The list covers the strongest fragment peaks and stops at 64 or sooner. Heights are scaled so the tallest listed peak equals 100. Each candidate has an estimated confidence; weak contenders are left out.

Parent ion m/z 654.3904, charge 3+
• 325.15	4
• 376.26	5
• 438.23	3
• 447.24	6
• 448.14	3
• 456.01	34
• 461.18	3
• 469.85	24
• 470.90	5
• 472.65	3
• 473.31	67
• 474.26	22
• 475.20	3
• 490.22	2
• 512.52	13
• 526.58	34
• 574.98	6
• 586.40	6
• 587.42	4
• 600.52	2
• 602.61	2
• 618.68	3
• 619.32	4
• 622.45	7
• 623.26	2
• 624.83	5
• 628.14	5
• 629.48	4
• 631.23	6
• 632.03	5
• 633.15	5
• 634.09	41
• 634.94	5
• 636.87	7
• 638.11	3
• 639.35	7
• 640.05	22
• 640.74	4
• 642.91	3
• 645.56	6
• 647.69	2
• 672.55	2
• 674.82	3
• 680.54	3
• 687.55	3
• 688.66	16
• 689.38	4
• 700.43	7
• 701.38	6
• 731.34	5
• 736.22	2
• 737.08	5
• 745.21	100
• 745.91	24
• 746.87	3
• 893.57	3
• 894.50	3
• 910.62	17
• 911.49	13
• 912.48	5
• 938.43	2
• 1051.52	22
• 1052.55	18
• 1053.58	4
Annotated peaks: 376.26 -> y1 +K[TMT6plex], 473.31 -> y2 +P, 586.40 -> y3 +L, 700.43 -> y4 +N, 910.62 -> y6 +PL, 456.01 -> y6++, 512.52 -> y7++ +I, 938.43 -> b6, 469.85 -> b6++, 1051.52 -> b7 +I, 526.58 -> b7++, 688.66 -> b10++ +PLN, 745.21 -> b11++ +L, 474.26 -> y2 13C, 911.49 -> y6 13C, 1052.55 -> b7 13C
Shortlist:
1. [TMT6plex]-HNQLSEIPLNLPK[TMT6plex] (99%)
Mass error: -0.9 ppm | Share of listed intensity explained: 60% | Backbone bonds with an ion: 6 of 12 | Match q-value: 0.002 | Observed mass: 1960.149 Da | Residues whose order the peaks leave open: H1-E6, P8-L9

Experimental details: Source species: Mus musculus. Proteins were proteolysed with trypsin. Instrument used: Orbitrap Fusion Lumos. Fragmentation used: CID. Low-resolution MS/MS; allow 0.5 m/z on fragment masses.